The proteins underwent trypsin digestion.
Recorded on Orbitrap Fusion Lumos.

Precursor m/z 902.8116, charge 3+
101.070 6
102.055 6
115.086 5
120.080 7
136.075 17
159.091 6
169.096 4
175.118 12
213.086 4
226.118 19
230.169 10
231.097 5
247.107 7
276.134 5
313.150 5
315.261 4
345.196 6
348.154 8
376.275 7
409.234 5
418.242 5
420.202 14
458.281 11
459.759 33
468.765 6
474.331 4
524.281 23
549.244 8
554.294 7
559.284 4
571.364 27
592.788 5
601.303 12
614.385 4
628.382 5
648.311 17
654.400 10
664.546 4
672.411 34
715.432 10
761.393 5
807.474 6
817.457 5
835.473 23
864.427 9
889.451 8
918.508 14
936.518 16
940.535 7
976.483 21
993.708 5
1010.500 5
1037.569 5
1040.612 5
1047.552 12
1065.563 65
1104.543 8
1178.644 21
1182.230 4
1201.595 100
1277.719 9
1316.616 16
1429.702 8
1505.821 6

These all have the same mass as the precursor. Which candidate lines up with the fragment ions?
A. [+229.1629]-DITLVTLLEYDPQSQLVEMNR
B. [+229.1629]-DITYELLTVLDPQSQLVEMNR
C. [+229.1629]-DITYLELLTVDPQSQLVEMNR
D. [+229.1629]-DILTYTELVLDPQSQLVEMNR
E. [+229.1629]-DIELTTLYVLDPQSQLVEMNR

The peptide is [+229.1629]-DILTYTELVLDPQSQLVEMNR (D).

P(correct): 99%
Annotation:
101.070 Q immonium
102.055 E immonium
136.075 Y immonium
175.118 y1
213.086 int. DP
226.118 int. PQ
230.169 cleaved tag
231.097 int. TE
313.150 int. PQS
345.196 b1
420.202 y3
458.281 b2
549.244 y4
554.294 int. PQSQL
571.364 b3
592.788 y10-NH3^2
601.303 y10^2
648.311 y5
654.400 b4-H2O
672.411 b4
761.393 y6
807.474 a5
817.457 b5-H2O
835.473 b5
889.451 y7
918.508 b6-H2O
936.518 b6
976.483 y8
1037.569 a7
1047.552 b7-H2O
1065.563 b7
1104.543 y9
1178.644 b8
1201.595 y10
1277.719 b9
1316.616 y11
1429.702 y12
1505.821 b11